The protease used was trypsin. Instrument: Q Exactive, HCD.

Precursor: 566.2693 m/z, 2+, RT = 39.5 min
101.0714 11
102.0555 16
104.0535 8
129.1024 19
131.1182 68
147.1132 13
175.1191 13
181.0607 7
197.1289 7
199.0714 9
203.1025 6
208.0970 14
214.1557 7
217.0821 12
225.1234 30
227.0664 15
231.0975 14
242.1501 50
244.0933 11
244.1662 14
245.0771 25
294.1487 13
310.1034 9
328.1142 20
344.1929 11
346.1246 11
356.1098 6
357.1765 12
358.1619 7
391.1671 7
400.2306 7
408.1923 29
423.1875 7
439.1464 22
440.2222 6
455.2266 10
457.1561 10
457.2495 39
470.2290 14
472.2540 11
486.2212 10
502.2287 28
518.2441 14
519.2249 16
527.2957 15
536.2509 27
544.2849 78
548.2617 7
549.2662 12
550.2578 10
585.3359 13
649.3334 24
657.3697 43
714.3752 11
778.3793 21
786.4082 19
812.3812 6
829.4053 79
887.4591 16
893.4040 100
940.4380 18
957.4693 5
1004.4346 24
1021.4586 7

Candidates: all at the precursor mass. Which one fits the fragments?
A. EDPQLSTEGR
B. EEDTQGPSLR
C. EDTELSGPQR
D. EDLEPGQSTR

C, that is, EDTELSGPQR. The b and y ion matches total 4 for A, 2 for B, 9 for C and 4 for D.

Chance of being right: 99%
Assigned peaks: y(5) at 544.28; y(6) at 657.37; y(4) at 457.25; b(2) at 245.08; b(3)-H2O at 328.11; y(7) at 786.41; y(8) at 887.46; a(1) at 102.06; b(2)-H2O at 227.07; y(1) at 175.12; a(2) at 217.08; b(3) at 346.12; Q immonium at 101.07; b(4)-H2O at 457.16; y(3) at 400.23; y(4)-NH3 at 440.22